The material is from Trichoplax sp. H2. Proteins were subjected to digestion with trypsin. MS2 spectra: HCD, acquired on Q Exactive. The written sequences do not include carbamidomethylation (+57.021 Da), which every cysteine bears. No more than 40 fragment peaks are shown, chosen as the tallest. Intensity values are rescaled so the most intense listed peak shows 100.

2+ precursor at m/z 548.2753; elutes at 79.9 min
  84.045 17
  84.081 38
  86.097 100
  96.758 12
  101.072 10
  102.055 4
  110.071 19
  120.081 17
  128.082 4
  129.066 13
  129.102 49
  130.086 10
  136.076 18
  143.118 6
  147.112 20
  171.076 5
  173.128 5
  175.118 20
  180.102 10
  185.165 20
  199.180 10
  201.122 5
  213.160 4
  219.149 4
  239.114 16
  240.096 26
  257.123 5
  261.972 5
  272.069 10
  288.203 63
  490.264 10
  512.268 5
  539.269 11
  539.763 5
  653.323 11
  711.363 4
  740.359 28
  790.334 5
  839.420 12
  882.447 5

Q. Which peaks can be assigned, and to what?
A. 175.118: y1, 288.203: y2, 490.264: y4, 653.323: y5, 740.359: y6, 839.420: y7, 257.123: b2, 239.114: b2-H2O, 240.096: b2-NH3, 790.334: b7-H2O, 101.072: a1, 539.269: p-H2O++, 539.763: p-NH3++, 84.045: imm. Q-NH3, 86.097: imm. L/I, 136.076: imm. Y

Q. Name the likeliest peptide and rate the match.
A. QQVSYSDLR [99%]

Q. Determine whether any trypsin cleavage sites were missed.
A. None present.

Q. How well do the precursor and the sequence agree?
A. Theoretical m/z = 548.2751, thus error = +0.4 ppm.

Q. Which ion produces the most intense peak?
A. The signal at m/z 86.097 is annotated imm. L/I: the immonium ion of leucine or isoleucine.